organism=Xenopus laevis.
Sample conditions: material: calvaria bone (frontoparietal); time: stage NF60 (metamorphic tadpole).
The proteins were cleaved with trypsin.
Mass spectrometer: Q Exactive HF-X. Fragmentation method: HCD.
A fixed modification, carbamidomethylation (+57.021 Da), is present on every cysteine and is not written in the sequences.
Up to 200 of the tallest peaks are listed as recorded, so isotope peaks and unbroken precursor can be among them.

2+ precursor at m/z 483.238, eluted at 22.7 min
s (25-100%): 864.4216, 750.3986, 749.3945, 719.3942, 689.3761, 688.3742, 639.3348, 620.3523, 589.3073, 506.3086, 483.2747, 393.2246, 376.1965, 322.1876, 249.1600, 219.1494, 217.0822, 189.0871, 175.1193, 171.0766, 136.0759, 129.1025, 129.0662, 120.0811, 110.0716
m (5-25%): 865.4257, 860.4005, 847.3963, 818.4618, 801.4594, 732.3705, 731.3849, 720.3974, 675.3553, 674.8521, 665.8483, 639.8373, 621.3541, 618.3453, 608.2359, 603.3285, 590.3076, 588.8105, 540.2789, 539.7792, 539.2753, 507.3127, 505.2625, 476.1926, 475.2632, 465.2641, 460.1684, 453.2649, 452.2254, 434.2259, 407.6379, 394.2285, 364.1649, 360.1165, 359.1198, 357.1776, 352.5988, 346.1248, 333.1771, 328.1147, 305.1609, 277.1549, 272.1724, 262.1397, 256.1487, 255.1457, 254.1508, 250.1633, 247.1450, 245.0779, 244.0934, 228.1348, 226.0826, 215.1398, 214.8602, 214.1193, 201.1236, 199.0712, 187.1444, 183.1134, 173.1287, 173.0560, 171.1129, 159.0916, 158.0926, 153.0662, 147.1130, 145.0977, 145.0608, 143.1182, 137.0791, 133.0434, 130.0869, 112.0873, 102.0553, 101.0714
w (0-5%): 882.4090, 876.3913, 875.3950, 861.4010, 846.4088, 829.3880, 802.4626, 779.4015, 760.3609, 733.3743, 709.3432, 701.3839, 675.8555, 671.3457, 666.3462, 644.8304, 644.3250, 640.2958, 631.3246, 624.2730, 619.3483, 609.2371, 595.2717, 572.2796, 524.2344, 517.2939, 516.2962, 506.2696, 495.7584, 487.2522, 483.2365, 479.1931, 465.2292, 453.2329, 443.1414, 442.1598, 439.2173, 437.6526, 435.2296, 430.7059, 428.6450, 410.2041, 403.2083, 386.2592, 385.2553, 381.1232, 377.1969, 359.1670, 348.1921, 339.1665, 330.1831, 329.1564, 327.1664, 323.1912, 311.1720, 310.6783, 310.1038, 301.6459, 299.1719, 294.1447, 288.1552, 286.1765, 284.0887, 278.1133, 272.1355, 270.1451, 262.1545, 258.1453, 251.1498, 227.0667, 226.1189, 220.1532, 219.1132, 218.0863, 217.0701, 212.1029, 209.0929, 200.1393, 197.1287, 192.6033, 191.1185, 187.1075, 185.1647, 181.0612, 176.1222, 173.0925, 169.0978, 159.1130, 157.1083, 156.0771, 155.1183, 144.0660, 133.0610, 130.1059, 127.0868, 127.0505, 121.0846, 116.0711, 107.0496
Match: TDENLAFR
Certainty: 0.99
PTMs: none; Calculated monoisotopic mass: 964.4614 Da; Intensity explained: 42%; Cleavages seen: 7 of 7
Fragment annotation: 749.3945 is y6+, 217.0822 is b2+, 120.0811 is immonium F, 620.3523 is y5+, 393.2246 is y3+, 189.0871 is a2+, 175.1193 is y1+, 506.3086 is y4+, 864.4216 is y7+, 322.1876 is y2+, 376.1965 is y3-NH3+, 750.3986 is y6+ isotope, 731.3849 is y6-H2O+, 621.3541 is y5+ isotope, 102.0553 is immonium E, 244.0934 is internal EN, 305.1609 is y2-NH3+, 732.3705 is y6-NH3+, 603.3285 is y5-NH3+, 865.4257 is y7+ isotope, 158.0926 is y1-NH3+, 199.0712 is b2-H2O+, 394.2285 is y3+ isotope, 245.0779 is internal DE, 346.1248 is b3+, 328.1147 is b3-H2O+, 507.3127 is y4+ isotope, 112.0873 is immonium R-NH3, 226.0826 is internal EN-H2O, 359.1198 is internal DEN, 228.1348 is internal NL, 357.1776 is internal ENL, 460.1684 is b4+, 847.3963 is y7-NH3+, 157.1083 is y1-H2O+, 176.1222 is y1+ isotope, 339.1665 is internal ENL-H2O, 443.1414 is b4-NH3+, 191.1185 is internal AF-CO, 200.1393 is internal NL-CO, 483.2365 is prec++, 377.1969 is y3-NH3+ isotope, 299.1719 is internal NLA, 121.0846 is immonium F isotope, 218.0863 is b2+ isotope, 219.1132 is internal AF, 442.1598 is b4-H2O+, 323.1912 is y2+ isotope, 310.6783 is y5++, 846.4088 is y7-H2O+, 733.3743 is y6-NH3+ isotope, 227.0667 is internal DE-H2O